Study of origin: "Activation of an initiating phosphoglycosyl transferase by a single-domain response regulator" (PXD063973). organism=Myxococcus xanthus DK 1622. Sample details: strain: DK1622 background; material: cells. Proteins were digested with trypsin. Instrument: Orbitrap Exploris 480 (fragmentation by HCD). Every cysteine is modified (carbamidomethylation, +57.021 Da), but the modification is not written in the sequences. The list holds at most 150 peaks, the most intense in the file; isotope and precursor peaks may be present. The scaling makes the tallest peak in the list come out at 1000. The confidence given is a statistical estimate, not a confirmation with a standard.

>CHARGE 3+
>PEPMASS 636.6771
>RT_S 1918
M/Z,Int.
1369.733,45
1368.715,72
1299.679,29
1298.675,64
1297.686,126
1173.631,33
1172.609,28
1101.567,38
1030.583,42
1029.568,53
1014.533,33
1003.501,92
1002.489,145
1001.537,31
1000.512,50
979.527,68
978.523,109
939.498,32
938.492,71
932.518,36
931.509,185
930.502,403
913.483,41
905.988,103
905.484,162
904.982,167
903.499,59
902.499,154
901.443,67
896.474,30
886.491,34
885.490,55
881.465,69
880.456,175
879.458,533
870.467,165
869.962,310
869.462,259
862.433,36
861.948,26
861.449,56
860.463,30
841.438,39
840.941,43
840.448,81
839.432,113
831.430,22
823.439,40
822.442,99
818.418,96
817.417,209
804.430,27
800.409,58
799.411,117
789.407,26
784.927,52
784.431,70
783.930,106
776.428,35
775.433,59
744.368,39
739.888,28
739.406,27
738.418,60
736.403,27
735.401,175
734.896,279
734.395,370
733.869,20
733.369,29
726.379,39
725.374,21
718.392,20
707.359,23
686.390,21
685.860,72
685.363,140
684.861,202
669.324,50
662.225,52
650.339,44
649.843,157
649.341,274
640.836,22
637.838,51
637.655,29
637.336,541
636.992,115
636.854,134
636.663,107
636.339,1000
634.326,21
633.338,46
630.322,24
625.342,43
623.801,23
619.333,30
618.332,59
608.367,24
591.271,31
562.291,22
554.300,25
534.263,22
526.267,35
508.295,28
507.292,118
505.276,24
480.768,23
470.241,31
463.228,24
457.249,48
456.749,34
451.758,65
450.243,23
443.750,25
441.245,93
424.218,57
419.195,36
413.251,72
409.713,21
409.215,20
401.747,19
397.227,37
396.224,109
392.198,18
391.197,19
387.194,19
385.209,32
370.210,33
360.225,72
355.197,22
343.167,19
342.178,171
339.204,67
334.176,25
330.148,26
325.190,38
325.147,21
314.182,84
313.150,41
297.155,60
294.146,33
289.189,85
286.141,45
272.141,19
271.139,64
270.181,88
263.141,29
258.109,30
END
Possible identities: unassigned